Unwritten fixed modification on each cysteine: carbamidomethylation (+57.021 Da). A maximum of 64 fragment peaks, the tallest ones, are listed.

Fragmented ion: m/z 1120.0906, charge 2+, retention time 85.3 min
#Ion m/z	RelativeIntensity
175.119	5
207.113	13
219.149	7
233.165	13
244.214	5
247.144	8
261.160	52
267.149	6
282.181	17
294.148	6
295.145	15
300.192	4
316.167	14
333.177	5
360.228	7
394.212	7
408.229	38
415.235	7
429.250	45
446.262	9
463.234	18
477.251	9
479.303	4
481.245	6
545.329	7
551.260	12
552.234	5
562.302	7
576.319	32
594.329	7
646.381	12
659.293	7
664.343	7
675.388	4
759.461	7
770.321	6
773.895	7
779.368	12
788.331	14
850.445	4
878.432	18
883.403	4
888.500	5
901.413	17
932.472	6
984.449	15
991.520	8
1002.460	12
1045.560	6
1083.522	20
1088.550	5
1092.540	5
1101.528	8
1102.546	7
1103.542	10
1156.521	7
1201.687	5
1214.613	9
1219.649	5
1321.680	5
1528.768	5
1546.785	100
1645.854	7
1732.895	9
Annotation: y14 1546.79; b2 261.16; b3 408.23; b5-H2O 576.32; int(FF) 295.15; a2 233.17; y6 646.38; y4 446.26; y16 1732.90; int(FV) 247.14; y14++ 773.90; int(FFV) 394.21; y5 545.33; y7 759.46; int(FV-CO) 219.15; y15 1645.85; b5 594.33; int(PETTTE) 659.29; int(FFVS) 481.25; int(FF-CO) 267.15; y11 1219.65; y3 333.18; y8 888.50; y14-H2O 1528.77; b6-H2O 675.39
Peptide call: IFFVSVPETTTEEITVIADK
Posterior probability: 99%
Lower-ranked matches: none in contention
Formula: C103H163N21O34
Precursor error: -0.2 ppm
Intensity explained: 49%
Bonds covered: 12 of 19
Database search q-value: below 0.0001
Protein match: Uncharacterized protein (EHI_010710, C4LYV8)
Precursor neutral mass: 2238.167 Da
Order not shown by the fragments: I1-F2, P7-T9, T10-E12, A18-K20

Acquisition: The sample was sourced from Entamoeba histolytica HM-1:IMSS. Protein cleavage by trypsin. Instrument for these spectra: Orbitrap Fusion Lumos.